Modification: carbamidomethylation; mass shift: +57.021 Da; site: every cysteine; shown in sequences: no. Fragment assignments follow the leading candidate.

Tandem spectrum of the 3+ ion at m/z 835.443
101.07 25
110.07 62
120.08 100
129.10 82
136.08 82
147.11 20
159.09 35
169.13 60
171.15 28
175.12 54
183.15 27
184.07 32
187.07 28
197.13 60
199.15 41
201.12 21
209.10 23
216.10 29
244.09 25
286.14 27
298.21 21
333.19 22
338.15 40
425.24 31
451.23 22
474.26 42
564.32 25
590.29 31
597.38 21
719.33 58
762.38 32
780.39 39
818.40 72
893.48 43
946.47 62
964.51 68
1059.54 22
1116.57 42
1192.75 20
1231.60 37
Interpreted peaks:
y1 +R: 175.12
y3 +AS: 333.19
y5 +QE: 590.29
y6 +E: 719.33
y7 +V: 818.40
y8 +Q: 946.47
y9 +L: 1059.54
y10 +G: 1116.57
y11 +D: 1231.60
b2 +AH: 209.10
b3 +E: 338.15
b4 +I: 451.23
b5 +L: 564.32
b7 +SE: 780.39
b8 +L: 893.48
b9 +A: 964.51
b7-H2O: 762.38
internal PV-CO: 169.13
internal PV: 197.13
internal LS: 201.12
internal IDG: 286.14
internal PVID: 425.24
imm. Q: 101.07
imm. H: 110.07
ID: AHEILSELAPVIDGLQVEQEASR
Match probability: 0.99
Modified residues: none | Calculated mass: 2503.2918 Da | Explained intensity: 61% | Cleavages seen: 16 of 22 | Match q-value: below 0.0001 | Source protein: BAR domain-containing protein, variant (NCU11369, V5INV6) | Residues: 290-312 | Precursor neutral mass: 2503.307 Da | Residues the ladder does not order: A1-H2, S6-E7, P10-I12, Q19-E20, A21-S22

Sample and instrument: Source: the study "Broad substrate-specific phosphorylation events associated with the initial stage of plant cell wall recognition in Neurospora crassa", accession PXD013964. This one is from Neurospora crassa. Sample details: strain: FGSC 2489; genotype: wild type; medium: Vogel's salts, pre-grown on 2% sucrose; treatment: cellobiose; dose: 0.5%; time: 2 minute. Protein digestion was performed with trypsin. Spectra were acquired on Q Exactive.